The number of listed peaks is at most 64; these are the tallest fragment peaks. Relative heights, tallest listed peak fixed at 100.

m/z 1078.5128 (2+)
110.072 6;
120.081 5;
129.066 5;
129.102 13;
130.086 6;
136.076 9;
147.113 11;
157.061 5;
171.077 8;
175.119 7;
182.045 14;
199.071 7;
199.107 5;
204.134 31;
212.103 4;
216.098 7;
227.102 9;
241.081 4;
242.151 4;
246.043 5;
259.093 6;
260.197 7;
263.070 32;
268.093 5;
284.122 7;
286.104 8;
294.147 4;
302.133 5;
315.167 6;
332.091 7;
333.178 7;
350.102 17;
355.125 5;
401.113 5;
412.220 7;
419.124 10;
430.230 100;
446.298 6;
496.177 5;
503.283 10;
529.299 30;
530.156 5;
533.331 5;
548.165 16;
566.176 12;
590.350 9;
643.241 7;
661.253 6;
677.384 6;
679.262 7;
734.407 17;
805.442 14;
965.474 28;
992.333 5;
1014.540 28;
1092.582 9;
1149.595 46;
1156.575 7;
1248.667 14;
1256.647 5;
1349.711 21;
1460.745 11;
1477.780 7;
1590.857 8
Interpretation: DM(ox)SSEIQTVALC(cam)AGSGSSVLK
Estimated probability: 99%
Molecular formula: C87H150N24O35S2; Theoretical neutral mass: 2155.0137 Da; Error: -1.2 ppm; Protein: NIF3-like protein 1 (LOC118266746, A0A9R0E5K9); Position in protein: 205-225; Species: Spodoptera frugiperda; Stretches of unproven order: D1-M2, S4-E5, A10-L11, S18-V19
Ion assignments:
  129.07 AG internal
  129.10 y(1)-H2O
  130.09 y(1)-NH3
  147.11 y(1)
  199.07 b(2)-CH4SO
  216.10 AGS internal
  242.15 IQ internal
  260.20 y(2)
  263.07 b(2)
  286.10 b(3)-CH4SO
  332.09 b(3)-H2O
  350.10 b(3)
  419.12 b(4)-H2O
  446.30 y(4)
  533.33 y(5)
  548.17 b(5)-H2O
  566.18 b(5)
  590.35 y(6)
  661.25 b(6)-H2O
  677.38 y(7)
  679.26 b(6)
  734.41 y(8)
  805.44 y(9)
  965.47 y(10)
  1149.60 y(12)
  1248.67 y(13)
  1349.71 y(14)
  1460.75 y(15)-NH3
  1477.78 y(15)
  1590.86 y(16)

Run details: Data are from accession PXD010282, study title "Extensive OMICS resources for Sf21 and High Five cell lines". The study covers Spodoptera frugiperda and Trichoplusia ni. Sample details: strain: Sf21; material: cells; extract: tryptic peptides, high pH reversed-phase prefractionated; method: MaxQuant Andromeda peak list, HCD FTMS. Digestion protease: trypsin. Charge deconvolution was applied to those fragments whose charge was readable.